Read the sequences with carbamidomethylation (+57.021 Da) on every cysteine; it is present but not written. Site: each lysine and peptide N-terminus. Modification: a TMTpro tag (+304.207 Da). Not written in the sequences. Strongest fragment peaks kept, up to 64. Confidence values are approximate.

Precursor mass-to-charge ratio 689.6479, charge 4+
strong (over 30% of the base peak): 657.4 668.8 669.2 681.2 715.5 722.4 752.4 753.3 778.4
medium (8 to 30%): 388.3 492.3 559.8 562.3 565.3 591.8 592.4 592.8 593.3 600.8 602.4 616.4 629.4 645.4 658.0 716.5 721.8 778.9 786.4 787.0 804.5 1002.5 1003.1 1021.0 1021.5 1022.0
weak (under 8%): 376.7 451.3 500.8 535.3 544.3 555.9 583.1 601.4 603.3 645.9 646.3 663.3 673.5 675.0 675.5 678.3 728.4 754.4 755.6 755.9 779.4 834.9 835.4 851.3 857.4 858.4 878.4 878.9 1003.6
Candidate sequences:
* LLAIPGMSLIEEKPYPGYR [fairly high, 90%]
* ILAIPGMSLIEEKPYPGYR [very low, 5%]
Modified residues: only the fixed ones | Molecular formula: C116[13C]14H209N25[15N]4O33S | Monoisotopic mass: 2754.5639 Da | Precursor mass error: -0.5 ppm | Cleavages seen: 8 of 18 | Observed mass: 2754.562 Da | Residues the ladder does not order: L1-A3, P5-M7, S8-L9, P14-Y15, P16-R19
Assigned peaks for the leading candidate: 492.3 -> y4 | 752.4 -> y6 | 778.4 -> y10(2+) | 878.4 -> y12(2+) | 1021.5 -> y15(2+) | 681.2 -> y15(3+) | 602.4 -> b3 | 715.5 -> b4 | 600.8 -> b9(2+) | 657.4 -> b10(2+) | 786.4 -> b12(2+) | 1003.1 -> b13(2+) | 591.8 -> b9-18(2+) | 721.8 -> y9(2+) or b11(2+) | 603.3 -> b3 iso1 | 716.5 -> b4 iso1 | 753.3 -> y6 iso1

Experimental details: Sample: Streptomyces formicae. Conditions of this sample: material: whole-cell biomass; medium: SFM agar; time: 5 days growth. Peptides were generated by digestion with trypsin. Spectra were recorded on Orbitrap Eclipse using CID fragmentation. MS2 resolution: low (0.5 m/z tolerance).